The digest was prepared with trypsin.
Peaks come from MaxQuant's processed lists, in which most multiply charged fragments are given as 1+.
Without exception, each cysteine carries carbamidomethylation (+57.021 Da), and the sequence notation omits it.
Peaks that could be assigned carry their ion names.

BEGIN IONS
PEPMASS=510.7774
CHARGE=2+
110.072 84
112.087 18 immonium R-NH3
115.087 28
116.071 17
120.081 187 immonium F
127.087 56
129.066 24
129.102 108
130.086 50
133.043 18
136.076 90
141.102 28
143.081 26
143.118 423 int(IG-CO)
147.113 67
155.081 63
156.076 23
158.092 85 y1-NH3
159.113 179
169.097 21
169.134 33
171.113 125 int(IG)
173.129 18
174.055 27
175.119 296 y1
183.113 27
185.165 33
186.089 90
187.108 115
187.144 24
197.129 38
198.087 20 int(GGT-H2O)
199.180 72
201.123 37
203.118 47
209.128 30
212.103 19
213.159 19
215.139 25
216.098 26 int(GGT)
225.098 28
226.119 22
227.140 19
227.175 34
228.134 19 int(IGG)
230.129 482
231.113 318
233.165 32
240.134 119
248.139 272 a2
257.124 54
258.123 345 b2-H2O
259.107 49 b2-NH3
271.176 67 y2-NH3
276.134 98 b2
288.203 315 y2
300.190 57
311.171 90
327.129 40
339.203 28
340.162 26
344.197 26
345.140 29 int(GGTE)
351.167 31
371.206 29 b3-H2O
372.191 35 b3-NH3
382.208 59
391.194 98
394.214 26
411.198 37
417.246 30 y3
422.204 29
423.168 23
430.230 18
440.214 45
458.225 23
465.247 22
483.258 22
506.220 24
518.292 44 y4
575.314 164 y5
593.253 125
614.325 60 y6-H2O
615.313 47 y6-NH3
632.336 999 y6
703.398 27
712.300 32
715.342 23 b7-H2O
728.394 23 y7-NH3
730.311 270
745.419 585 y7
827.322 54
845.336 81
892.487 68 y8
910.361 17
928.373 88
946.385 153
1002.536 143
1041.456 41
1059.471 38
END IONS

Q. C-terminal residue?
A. Arginine (R)

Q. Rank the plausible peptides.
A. QFIGGTELR
Confidence: 0.99

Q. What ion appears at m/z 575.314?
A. The peak at m/z 575.314 is the ion y5, which here means the last 5 residues (GTELR), charge 1+.

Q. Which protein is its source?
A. Viral IAP-associated factor homolog (LOC118275450, A0A9R0DDM5, Spodoptera frugiperda), residues 177 to 185 (other genes whose proteins hold it: 1).

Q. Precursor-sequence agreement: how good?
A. We calculate m/z 510.7773, so the error is +0.2 ppm.

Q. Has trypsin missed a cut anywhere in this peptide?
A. Count: 0.